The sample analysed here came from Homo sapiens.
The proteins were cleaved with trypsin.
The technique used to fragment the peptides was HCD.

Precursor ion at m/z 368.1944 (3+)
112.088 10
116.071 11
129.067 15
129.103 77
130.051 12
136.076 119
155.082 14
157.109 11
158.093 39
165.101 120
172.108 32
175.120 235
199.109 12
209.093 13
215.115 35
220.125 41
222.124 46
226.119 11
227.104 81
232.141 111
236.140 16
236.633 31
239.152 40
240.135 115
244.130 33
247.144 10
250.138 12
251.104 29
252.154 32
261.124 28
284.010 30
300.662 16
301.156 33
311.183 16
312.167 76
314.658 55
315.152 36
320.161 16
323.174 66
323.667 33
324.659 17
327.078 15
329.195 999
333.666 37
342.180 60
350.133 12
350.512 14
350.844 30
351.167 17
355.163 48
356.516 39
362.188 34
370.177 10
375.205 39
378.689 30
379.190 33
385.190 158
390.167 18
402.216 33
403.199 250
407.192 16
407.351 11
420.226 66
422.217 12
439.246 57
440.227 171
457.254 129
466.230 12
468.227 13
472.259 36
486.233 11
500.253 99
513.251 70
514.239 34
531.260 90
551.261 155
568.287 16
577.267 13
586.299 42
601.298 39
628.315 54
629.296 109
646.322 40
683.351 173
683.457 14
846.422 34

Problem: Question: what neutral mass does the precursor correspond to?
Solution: 1101.561 Da [(m/z − 1.00728) × 3].

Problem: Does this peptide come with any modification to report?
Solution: The answer is no.

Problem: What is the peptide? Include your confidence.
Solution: QKYPEQPGR
Match confidence: high, 99%

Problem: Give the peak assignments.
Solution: 175.12 [y(1)], 232.14 [y(2)], 329.20 [y(3)], 165.10 [y(3)++], 457.25 [y(4)], 586.30 [y(5)], 683.35 [y(6)], 342.18 [y(6)++], 846.42 [y(7)], 420.23 [b(3)], 646.32 [b(5)], 323.67 [b(5)++], 157.11 [y(1)-H2O], 158.09 [y(1)-NH3], 215.12 [y(2)-NH3], 311.18 [y(3)-H2O], 312.17 [y(3)-NH3], 439.25 [y(4)-H2O], 440.23 [y(4)-NH3], 568.29 [y(5)-H2O], 333.67 [y(6)-NH3++], 239.15 [b(2)-H2O], 240.14 [b(2)-NH3], 402.22 [b(3)-H2O], 403.20 [b(3)-NH3], 500.25 [b(4)-NH3], 250.14 [b(4)-H2O++], 628.32 [b(5)-H2O], 629.30 [b(5)-NH3], 314.66 [b(5)-H2O++], 315.15 [b(5)-NH3++], 378.69 [b(6)-H2O++], 362.19 [precursor-H2O+++], 155.08 [internal PG], 199.11 [internal PE-CO], 209.09 [internal PE-H2O], 226.12 [internal QP], 227.10 [internal PE], 261.12 [internal YP], 355.16 [internal PEQ], 390.17 [internal YPE], 112.09 [Imm-R-NH3], 136.08 [Imm-Y]